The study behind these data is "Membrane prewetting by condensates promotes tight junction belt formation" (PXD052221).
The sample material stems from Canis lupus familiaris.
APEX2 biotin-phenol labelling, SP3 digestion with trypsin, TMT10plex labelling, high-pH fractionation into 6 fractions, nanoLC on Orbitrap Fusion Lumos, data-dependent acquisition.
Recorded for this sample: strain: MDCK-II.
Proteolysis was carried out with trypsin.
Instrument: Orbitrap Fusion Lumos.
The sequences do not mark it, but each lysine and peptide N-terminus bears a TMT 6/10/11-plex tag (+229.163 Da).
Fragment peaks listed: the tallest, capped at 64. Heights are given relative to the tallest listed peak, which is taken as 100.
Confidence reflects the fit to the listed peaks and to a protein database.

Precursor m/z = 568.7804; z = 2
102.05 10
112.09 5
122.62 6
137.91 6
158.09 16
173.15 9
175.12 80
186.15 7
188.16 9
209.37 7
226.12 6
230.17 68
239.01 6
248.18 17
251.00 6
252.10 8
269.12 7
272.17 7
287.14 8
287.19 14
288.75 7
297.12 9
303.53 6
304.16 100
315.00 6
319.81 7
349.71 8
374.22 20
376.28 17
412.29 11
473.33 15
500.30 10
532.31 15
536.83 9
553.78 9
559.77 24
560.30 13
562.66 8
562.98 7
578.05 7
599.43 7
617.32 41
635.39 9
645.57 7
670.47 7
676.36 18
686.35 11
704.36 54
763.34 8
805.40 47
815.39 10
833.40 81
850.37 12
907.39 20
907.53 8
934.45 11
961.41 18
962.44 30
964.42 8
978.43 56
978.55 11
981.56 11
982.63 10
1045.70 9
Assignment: GSWGSEER
Conf.: confident, 99%
Molecular formula: C45[13C]4H74N13[15N]O17 | Calculated mass: 1135.5461 Da | Precursor error: +0.1 ppm | Matched intensity: 63% | Cleavages seen: 7 of 7 | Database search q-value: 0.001 | Observed mass: 1135.546 Da | Stretches of unproven order: none
Fragment matches: 102.05 (E immonium), 112.09 (R-NH3 immonium), 158.09 (y1-NH3), 175.12 (y1), 230.17 (whole tag), 287.14 (y2-NH3), 287.19 (b1), 304.16 (y2), 374.22 (b2), 532.31 (a3), 559.77 (parent-H2O++), 560.30 (b3), 617.32 (b4), 676.36 (a5), 686.35 (b5-H2O), 704.36 (b5), 763.34 (y6), 805.40 (a6), 815.39 (b6-H2O), 833.40 (b6), 850.37 (y7), 934.45 (a7), 962.44 (b7)